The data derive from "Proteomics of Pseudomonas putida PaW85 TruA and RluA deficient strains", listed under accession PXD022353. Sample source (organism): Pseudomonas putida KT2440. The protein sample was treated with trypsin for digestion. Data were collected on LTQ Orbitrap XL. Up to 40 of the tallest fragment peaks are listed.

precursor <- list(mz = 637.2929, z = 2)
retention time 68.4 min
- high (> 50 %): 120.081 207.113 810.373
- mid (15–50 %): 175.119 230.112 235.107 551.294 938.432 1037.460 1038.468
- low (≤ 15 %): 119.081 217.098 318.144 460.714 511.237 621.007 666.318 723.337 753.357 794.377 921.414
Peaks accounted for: 175.119 y1 +R; 551.294 y5; 666.318 y6 +D; 753.357 y7 +S; 810.373 y8 +G; 938.432 y9 +Q; 235.107 b2 +FS; 921.414 y9-NH3; 460.714 y9-H2O++; 511.237 y10-H2O++; 217.098 b2-H2O; 318.144 b3-H2O; 207.113 a2; 230.112 TQ internal; 120.081 F immonium
Rank 1: FSTQGSDGGYVR
Confidence: very strong
Elemental formula: C54H80N16O20; Error: -1.8 ppm; Explained intensity: 86%; Bonds covered: 7 of 11; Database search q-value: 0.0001; Protein: Uncharacterized protein (PP_3106, Q88I93)